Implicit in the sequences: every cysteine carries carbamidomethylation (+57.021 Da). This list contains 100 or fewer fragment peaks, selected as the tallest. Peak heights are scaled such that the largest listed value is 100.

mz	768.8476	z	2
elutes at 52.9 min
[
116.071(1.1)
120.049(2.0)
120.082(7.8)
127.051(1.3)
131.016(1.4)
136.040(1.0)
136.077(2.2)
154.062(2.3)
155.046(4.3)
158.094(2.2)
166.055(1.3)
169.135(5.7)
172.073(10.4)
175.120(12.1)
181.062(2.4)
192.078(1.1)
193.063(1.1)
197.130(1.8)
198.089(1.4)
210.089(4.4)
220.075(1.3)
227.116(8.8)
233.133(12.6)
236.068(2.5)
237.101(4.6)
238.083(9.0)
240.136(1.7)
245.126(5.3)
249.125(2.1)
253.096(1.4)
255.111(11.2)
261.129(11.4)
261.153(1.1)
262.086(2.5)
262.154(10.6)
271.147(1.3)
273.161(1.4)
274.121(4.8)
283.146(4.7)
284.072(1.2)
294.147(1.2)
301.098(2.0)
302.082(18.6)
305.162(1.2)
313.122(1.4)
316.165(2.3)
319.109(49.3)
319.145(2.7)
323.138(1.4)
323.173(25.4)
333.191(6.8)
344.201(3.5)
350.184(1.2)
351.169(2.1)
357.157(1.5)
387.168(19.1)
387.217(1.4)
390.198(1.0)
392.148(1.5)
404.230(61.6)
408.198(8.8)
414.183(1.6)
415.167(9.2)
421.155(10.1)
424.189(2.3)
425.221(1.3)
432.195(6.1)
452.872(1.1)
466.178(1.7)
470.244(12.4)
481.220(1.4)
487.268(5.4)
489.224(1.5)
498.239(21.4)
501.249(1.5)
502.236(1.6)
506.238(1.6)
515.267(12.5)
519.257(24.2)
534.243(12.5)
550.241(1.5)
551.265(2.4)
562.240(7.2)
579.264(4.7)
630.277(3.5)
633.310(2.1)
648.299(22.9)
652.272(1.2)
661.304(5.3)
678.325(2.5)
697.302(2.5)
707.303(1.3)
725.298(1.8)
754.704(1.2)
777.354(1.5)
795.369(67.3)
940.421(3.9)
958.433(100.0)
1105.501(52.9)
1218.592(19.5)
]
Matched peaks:
| m/z | ion |
|---|---|
| 175.120 | y1 +R |
| 262.154 | y2 +S |
| 333.191 | y3 +A |
| 404.230 | y4 +A |
| 519.257 | y5 +D |
| 648.299 | y6 +E |
| 795.369 | y7 +F |
| 958.433 | y8 +Y |
| 1105.501 | y9 +F |
| 1218.592 | y10 +L |
| 172.073 | b2 +GN |
| 319.109 | b3 +M(ox) |
| 432.195 | b4 +L |
| 579.264 | b5 +F |
| 158.094 | y1-NH3 |
| 245.126 | y2-NH3 |
| 316.165 | y3-NH3 |
| 501.249 | y5-H2O |
| 777.354 | y7-H2O |
| 940.421 | y8-H2O |
| 154.062 | b2-H2O |
| 155.046 | b2-NH3 |
| 255.111 | b3-CH4SO |
| 301.098 | b3-H2O |
| 302.082 | b3-NH3 |
| 414.183 | b4-H2O |
| 415.167 | b4-NH3 |
| 515.267 | b5-CH4SO |
| 562.240 | b5-NH3 |
| 678.325 | b6-CH4SO |
| 725.298 | b6-NH3 |
| 551.265 | a5 |
| 233.133 | int(M(ox)L-CO) |
| 261.129 | int(M(ox)L) |
| 262.086 | int(NM(ox)) |
| 392.148 | int(FED) |
| 408.198 | int(M(ox)LF) |
| 120.082 | F immonium |
| 136.077 | Y immonium |
Plausible peptides:
1. GNM(ox)LFYFEDAASR (very high, 99%)
Modified residues: oxidation on M3
Precursor mass error: +6.0 ppm
Share of listed intensity explained: 72%
Cleavages seen: 11 of 12
Protein: Sesquipedalian-1 (PHETA1, Q8N4B1)
Position in protein: 43-55
Protein's organism: Homo sapiens
Measured neutral mass: 1535.681 Da
Order not fixed by the main ion series: G1-N2

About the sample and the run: The sample was obtained from Homo sapiens. Enzyme: trypsin. These are HCD spectra.